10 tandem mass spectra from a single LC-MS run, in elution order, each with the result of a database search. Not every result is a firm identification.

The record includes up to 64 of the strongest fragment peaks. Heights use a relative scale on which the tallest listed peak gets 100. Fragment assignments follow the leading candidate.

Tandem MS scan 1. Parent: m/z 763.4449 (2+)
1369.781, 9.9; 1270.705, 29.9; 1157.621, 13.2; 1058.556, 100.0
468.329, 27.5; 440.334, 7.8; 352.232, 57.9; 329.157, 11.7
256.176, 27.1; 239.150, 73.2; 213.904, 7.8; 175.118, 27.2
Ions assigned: y1 175.118 | b2-NH3 239.150 | b2 256.176 | y3-NH3 329.157 | b3-NH3 352.232 | a4 440.334 | b4 468.329 | y11 1058.556 | y12 1157.621 | y13 1270.705
Leading candidate: VRIVPGSGTITVNGR [60%]; VRLVPGSGTITVNGR [25%]
These differ only by I and L, which have the same mass.

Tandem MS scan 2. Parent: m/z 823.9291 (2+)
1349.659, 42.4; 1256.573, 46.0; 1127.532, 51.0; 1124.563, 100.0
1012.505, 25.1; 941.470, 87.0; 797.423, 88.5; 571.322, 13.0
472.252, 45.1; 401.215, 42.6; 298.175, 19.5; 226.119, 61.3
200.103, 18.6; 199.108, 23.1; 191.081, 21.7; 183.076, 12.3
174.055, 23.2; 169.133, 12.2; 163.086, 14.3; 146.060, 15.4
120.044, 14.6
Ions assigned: b2 199.108 | b3 298.175 | y8^2+ 401.215 | y11 1124.563 | y13 1349.659
Leading candidate: TPVPQPPEGEGVVANR [90%]
Modified residues: none
Error: +0.8 ppm

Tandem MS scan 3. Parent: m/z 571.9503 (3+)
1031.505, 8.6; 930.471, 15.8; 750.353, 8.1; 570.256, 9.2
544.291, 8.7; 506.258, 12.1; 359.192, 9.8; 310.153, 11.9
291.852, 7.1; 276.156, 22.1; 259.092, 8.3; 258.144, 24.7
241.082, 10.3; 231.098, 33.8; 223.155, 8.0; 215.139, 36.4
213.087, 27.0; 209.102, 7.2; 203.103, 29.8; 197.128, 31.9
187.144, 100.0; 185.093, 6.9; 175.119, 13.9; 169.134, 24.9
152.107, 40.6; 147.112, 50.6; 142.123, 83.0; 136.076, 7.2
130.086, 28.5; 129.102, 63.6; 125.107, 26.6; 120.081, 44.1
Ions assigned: Imm-F 120.081 | y1-H2O 129.102 | y1-NH3 130.086 | y1 147.112 | a2 187.144 | b2-H2O 197.128 | int. TE-CO 203.103 | int. TE-H2O 213.087 | b2 215.139 | int. TE 231.098 | int. EE-H2O 241.082 | y2-H2O 258.144 | int. EE 259.092 | y2 276.156 | y3-CH4SO 359.192 | y4-CH4SO 506.258 | y4 570.256 | y12^2+ 750.353
Leading candidate: LTEEESSRLVFM[Oxidation]EK [90%]
Modified residues: oxidation on M12
Error: -0.0 ppm

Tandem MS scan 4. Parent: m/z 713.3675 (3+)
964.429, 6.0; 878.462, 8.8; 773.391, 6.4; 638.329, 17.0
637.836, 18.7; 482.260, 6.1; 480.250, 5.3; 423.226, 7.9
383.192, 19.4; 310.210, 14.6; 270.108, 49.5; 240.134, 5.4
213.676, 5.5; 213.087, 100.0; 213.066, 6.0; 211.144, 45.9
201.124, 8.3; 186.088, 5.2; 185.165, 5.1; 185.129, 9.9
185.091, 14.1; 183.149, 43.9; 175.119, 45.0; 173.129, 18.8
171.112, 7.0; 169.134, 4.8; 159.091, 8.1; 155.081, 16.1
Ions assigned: b2 171.112 | y1 175.119 | int. GPD 270.108 | b4 383.192 | int. PDPL 423.226 | b5 480.250 | int. PLVGD 482.260 | y10^2+ 637.836 | y13^2+ 773.391 | y15^2+ 878.462
Leading candidate: LGPDPLVGDPVENEERFVR [90%]
Modified residues: none
Error: +0.1 ppm

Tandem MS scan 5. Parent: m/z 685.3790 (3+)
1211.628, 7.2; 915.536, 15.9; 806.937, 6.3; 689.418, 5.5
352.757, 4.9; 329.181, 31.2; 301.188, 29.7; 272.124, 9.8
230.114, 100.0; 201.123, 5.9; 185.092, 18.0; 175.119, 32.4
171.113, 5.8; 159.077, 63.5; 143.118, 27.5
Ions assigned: int. AV-CO 143.118 | b2 159.077 | int. AV 171.113 | y1 175.119 | int. SL 201.123 | b3 230.114 | int. GVD 272.124 | a4 301.188 | b4 329.181 | y15^2+ 806.937 | y8 915.536 | y11-NH3 1211.628
Leading candidate: SAAVLGVDLPTDSLAEIARR [90%]
Modified residues: none
Error: -0.8 ppm

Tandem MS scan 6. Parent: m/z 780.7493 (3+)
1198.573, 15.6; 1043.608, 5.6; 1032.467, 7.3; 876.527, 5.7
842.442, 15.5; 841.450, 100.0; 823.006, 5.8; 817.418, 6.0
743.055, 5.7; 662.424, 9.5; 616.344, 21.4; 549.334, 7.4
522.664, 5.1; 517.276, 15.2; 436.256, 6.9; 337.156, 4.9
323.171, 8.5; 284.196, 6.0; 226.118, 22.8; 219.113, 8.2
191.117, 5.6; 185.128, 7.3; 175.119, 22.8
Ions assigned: y1 175.119 | a2 191.117 | b2 219.113 | int. PQ 226.118 | int. PPQ 323.171 | int. PPQL 436.256 | y5 517.276 | y6 616.344 | int. PPQLLL 662.424 | b7 817.418 | y8 841.450 | b9 1043.608 | y12 1198.573
Leading candidate: FAYPPQLLLVDGGQPQVEAAAR [90%]
Modified residues: none
Error: -0.6 ppm
Protein: UvrABC system protein C (uvrC, A0A4Y4B2Y4)

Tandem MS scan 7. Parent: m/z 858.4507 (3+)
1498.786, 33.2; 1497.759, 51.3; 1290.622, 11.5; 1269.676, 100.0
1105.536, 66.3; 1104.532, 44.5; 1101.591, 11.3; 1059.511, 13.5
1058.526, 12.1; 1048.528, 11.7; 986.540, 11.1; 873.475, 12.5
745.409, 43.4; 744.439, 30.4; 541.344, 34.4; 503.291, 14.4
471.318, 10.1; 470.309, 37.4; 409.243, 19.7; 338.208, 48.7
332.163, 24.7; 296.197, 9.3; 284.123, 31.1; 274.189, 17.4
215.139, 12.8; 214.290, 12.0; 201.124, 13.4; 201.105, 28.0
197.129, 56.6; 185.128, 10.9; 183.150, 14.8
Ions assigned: int. PAD 284.123 | y4 503.291 | y6 744.439 | b6 745.409 | y7 873.475 | y9 1101.591 | y11 1269.676 | y13 1497.759
Leading candidate: M[Oxidation]KGWLIPAYPMPADLEQITVQR [90%]
Modified residues: oxidation on M1
Error: +4.7 ppm

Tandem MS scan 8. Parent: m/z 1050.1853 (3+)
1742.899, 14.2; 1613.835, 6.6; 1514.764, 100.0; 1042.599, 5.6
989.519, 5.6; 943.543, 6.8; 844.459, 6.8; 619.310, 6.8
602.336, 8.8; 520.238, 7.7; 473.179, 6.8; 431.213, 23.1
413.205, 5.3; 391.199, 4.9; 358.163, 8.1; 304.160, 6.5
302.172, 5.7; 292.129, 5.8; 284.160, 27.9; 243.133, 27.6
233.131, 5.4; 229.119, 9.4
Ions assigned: int. EV 229.119 | int. LE 243.133 | b3-H2O 284.160 | int. YQ 292.129 | b3 302.172 | int. EVE 358.163 | int. YQV 391.199 | b4-H2O 413.205 | b4 431.213 | int. YQVE 520.238 | y5 602.336 | y7 844.459 | y8 943.543 | y9 1042.599 | y13 1514.764 | y14 1613.835 | y15 1742.899
Leading candidate: STLEVEDEIYQVEVPMEDVVEIKNGQR [90%]
Modified residues: none
Error: +1.9 ppm

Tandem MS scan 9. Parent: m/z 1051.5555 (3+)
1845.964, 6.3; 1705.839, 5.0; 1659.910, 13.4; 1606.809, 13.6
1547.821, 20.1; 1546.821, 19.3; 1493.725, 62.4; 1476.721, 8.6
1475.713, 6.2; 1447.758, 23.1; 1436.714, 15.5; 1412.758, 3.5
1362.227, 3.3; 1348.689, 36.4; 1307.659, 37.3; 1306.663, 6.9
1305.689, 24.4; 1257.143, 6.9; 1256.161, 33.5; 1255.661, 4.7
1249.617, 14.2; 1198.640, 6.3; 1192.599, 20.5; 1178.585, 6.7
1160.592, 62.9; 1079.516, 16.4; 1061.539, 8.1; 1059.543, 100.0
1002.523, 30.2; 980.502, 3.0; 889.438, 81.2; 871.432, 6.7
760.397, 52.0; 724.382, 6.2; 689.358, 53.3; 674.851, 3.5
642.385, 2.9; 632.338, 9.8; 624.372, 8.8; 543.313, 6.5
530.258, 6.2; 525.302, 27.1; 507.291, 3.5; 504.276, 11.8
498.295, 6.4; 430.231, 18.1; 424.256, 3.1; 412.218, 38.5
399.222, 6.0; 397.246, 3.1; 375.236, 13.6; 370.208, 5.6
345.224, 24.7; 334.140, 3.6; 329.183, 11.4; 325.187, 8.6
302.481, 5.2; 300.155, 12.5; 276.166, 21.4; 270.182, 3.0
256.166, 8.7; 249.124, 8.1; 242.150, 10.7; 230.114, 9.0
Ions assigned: b3 242.150 | int. FT 249.124 | int. GVV 256.166 | int. IGV 270.182 | y2 276.166 | int. EIG 300.155 | int. QSL 329.183 | int. GEF 334.140 | b4 370.208 | y3 375.236 | int. EIGV 399.222 | y4 504.276 | y5 632.338 | b13^2+ 674.851 | y6 689.358 | b14^2+ 724.382 | y7 760.397 | y8-H2O 871.432 | y8 889.438 | y9 1002.523 | y10 1059.543 | b10 1079.516 | y11 1160.592 | b11 1192.599 | b12 1249.617 | y12 1307.659 | b13 1348.689 | y13 1436.714 | b14 1447.758 | y14-H2O 1475.713 | y14-H2O isotope 1476.721 | y14 1493.725 | b15 1546.821 | b15 isotope 1547.821 | y15 1606.809 | b16 1659.910 | b18 1845.964
Leading candidate: GLAQSLNEHEIGVVVLGEFTGIEAGQEVTR [90%]
Modified residues: none
Error: +9.4 ppm

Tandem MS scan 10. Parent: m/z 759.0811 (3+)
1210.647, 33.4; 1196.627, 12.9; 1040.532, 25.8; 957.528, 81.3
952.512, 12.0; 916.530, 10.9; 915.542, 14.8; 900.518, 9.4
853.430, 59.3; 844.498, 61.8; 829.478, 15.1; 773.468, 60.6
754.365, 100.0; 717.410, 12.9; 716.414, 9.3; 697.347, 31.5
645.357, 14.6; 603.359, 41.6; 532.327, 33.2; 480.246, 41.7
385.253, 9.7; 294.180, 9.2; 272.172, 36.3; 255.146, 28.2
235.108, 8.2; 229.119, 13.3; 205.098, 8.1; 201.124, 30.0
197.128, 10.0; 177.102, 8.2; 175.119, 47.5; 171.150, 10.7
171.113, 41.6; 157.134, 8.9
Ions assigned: y1 175.119 | a2 201.124 | b2 229.119 | y6 697.347 | y7 754.365 | y8 853.430 | y9 952.512 | b10 1040.532 | b12 1210.647
Leading candidate: DIAAAVDRVEVAIVVGGGNFFR [90%]
Modified residues: none
Error: +4.1 ppm
Protein: UMP kinase (pyrH, A0ACD4B1L8)

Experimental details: The sample was sourced from Microbacterium sp. Experimental condition: strain: HG3. The protein sample was treated with trypsin for digestion. Mass spectrometer used: Q Exactive HF.